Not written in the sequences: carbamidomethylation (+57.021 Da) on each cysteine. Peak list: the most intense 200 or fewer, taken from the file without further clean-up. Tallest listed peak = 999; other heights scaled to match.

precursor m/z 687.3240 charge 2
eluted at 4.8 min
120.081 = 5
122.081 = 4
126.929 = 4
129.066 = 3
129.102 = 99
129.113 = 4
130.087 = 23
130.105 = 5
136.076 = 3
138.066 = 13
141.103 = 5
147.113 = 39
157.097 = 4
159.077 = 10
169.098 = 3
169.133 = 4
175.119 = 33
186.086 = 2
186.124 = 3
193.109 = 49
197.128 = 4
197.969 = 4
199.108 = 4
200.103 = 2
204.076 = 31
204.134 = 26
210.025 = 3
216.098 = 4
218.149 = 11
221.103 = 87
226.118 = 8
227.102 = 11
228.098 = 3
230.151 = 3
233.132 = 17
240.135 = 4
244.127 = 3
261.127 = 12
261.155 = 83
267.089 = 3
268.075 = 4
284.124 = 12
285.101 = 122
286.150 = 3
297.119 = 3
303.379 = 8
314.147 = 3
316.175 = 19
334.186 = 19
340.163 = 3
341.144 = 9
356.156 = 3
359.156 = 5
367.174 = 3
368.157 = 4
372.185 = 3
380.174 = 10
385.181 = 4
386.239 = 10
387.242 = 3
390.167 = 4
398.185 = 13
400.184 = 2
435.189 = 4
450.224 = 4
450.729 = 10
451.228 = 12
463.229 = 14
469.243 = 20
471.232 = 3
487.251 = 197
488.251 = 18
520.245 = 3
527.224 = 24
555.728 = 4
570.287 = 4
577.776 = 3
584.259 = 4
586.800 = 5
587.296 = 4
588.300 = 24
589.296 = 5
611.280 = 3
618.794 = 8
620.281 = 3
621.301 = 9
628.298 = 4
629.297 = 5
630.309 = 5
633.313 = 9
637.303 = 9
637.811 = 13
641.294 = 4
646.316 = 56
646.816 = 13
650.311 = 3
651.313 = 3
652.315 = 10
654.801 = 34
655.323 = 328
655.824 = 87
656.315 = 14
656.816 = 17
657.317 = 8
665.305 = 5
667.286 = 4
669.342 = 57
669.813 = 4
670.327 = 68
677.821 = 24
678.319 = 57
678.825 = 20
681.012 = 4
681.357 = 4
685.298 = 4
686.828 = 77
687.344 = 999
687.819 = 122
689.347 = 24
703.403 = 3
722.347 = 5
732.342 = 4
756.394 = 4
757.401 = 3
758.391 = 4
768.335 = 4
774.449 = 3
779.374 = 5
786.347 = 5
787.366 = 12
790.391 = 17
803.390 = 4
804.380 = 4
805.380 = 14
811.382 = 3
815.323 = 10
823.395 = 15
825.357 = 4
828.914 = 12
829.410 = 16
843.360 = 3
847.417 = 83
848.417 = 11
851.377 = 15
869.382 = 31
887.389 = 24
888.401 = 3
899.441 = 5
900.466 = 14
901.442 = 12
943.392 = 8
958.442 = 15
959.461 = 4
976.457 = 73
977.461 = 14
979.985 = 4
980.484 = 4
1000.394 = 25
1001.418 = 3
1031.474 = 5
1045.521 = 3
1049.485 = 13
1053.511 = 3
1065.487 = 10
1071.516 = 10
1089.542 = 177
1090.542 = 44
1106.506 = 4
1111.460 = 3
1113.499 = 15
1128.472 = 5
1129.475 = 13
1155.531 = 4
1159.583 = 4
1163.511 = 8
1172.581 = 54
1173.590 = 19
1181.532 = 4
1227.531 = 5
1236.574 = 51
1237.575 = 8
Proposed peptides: {"HM[Oxidation]LEGTTTPEGGK": "99%"}
Mods: oxidation on M2
Intensity explained: 50%
Backbone bonds with an ion: 11 of 12
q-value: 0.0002
Precursor neutral mass: 1372.633 Da
Fragment assignments:
precursor-CH4SO++ 655.32
y5 487.25
y11 1089.54
b2 285.10
y1-H2O 129.10
precursor-CH4SO++ isotope 655.82
b2-CH4SO 221.10
y3 261.16
y9 847.42
y10 976.46
precursor-H2O++ 678.32
y12-CH4SO 1172.58
y12 1236.57
y11 isotope 1090.54
y1 147.11
b8-H2O 869.38
y2 204.13
y7 689.35
b4 527.22
b8 887.39
y6 588.30
y1-NH3 130.09
precursor-H2O++ isotope 678.83
y5-H2O 469.24
y12-CH4SO isotope 1173.59
b3-CH4SO 334.19
y5 isotope 488.25
int(M[Oxidation]L-CO) 233.13
y8 790.39
y9-H2O 829.41
y10-H2O 958.44
b8-CH4SO 823.40
b10 1113.50
y10 isotope 977.46
b4-CH4SO 463.23
b3 398.19
b10-CH4SO 1049.49
int(PEG) 284.12
int(M[Oxidation]L) 261.13
y9 isotope 848.42
int(PE) 227.10
int(GT) 159.08
b3-H2O 380.17
b6-CH4SO 621.30
int(PEGG) 341.14
y12 isotope 1237.58
y12++ 618.79
b7 786.35
y1-H2O isotope 130.11
b12 1227.53
b7-CH4SO 722.35
int(M[Oxidation]LE) 390.17
b7-H2O 768.34
b11-CH4SO 1106.51
b8-H2O++ 435.19
b6 685.30
y6-H2O 570.29
b6-H2O 667.29
int(TP) 199.11
b8 isotope 888.40
y2-H2O 186.12
y3-NH3 244.13
y4-H2O 372.19
b2-H2O 267.09
Probably mixed in: VGGSTPEKDASKPASEEPAAK [z=3] - b2 157.10, y2 218.15, y4 386.24, b7 628.30, b8 756.39, y9 899.44

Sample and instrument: The protease used was trypsin. Fragmentation method: HCD.